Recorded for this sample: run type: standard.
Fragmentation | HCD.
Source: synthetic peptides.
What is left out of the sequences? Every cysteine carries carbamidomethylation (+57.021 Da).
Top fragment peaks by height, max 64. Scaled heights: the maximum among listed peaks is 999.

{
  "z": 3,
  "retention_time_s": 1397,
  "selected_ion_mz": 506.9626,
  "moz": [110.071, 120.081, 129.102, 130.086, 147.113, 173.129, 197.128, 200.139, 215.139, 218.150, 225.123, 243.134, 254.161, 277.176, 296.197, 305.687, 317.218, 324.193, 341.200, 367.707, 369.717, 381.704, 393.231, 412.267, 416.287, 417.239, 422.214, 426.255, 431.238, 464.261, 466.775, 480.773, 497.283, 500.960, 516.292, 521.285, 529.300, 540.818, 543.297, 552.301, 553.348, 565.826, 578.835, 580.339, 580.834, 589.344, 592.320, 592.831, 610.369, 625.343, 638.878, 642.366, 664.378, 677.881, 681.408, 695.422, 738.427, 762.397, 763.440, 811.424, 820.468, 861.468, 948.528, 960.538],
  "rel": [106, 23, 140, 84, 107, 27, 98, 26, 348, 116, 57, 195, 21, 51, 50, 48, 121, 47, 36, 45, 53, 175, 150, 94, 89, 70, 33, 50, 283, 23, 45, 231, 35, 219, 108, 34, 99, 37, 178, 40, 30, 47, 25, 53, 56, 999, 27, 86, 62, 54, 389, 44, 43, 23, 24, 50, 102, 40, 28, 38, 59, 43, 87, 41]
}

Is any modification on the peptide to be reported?
No, none.

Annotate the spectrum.
147.11 y1 +K; 218.15 y2 +A; 317.22 y3 +V; 416.29 y4 +V; 553.35 y5 +H; 277.18 y5^2; 610.37 y6 +G; 305.69 y6^2; 681.41 y7 +A; 738.43 y8 +G; 369.72 y8^2; 540.82 y11^2 +RSV; 589.34 y12^2 +P; 393.23 y12^3; 638.88 y13^2 +V; 426.26 y13^3; 695.42 y14^2 +L; 243.13 b2 +EL; 552.30 b11^2; 129.10 y1-H2O; 130.09 y1-NH3; 200.14 y2-H2O; 580.34 y12-H2O^2; 580.83 y12-NH3^2; 225.12 b2-H2O; 324.19 b3-H2O; 664.38 b6-H2O; 763.44 b7-H2O; 820.47 b8-H2O; 948.53 b10-H2O; 543.30 b11-H2O^2; 592.83 b12-H2O^2; 642.37 b13-H2O^2; 677.88 b14-H2O^2; 215.14 a2; 500.96 precursor-H2O^3; 197.13 VP internal; 254.16 PR internal; 497.28 PRSVG internal; 110.07 imm. H

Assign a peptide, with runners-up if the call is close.
ELVPRSVGAGHVVAK, 99%